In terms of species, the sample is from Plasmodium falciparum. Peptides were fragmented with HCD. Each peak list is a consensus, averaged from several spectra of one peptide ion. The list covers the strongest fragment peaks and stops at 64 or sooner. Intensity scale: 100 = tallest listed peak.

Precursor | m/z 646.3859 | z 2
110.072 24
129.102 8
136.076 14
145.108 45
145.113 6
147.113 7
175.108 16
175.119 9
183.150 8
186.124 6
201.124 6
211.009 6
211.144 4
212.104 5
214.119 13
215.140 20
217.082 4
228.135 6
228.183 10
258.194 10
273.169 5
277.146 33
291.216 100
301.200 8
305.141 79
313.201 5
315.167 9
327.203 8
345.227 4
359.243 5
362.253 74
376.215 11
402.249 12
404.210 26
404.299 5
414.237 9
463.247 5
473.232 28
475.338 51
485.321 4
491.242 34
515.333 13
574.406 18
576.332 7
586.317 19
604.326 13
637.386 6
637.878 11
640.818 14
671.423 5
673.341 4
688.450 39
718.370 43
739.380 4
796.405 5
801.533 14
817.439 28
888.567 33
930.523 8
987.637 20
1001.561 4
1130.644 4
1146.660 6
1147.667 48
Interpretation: (itraq4)-C(cam)VSINVLAK(itraq4)
Est. probability: 0.99
Calculated monoisotopic mass: 1290.7573 Da
Intensity explained: 74%
Protein: Pyridoxal 5'-phosphate synthase subunit Pdx1 (pdx1, C6KT50)
Residues: 75-83
Order not fixed by the main ion series: none
Annotated peaks: 291.216 y1+, 305.141 b1+, 362.253 y2+, 475.338 y3+, 145.108 whole tag, 718.370 b5+, 688.450 y5+, 491.242 b3+, 888.567 y7+, 277.146 a1+, 473.232 b3-H2O+, 817.439 b6+, 404.210 b2+, 987.637 y8+, 586.317 b4-H2O+, 574.406 y4+, 801.533 y6+, 604.326 b4+, 214.119 int. NV, 376.215 a2+, 637.878 parent-NH3++, 414.237 int. VSIN, 315.167 int. SIN, 327.203 int. INV, 930.523 b7+, 576.332 a4+, 637.386 parent-H2O++, 201.124 int. SI, 228.135 int. IN, 186.124 int. NV-CO, 671.423 y5-NH3+, 463.247 a3+, 1001.561 b8+, 485.321 y8-H2O++, 345.227 y2-NH3+